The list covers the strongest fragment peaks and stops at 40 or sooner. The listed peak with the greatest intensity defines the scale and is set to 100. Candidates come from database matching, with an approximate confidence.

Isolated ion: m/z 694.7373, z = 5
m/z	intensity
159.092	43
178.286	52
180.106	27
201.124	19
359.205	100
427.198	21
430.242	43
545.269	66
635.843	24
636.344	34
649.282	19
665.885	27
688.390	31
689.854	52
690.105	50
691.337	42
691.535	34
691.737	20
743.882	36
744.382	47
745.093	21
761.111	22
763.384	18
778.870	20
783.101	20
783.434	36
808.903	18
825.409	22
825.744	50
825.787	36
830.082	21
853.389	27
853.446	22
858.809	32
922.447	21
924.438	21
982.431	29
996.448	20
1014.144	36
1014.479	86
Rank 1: unknown

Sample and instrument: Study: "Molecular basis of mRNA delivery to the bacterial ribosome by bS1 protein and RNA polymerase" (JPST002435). Biological source: Escherichia coli. Sample details: fraction: peptide SEC fraction 6. Digestion: trypsin. The measurements used Orbitrap Fusion Lumos as the mass spectrometer and HCD for fragmentation.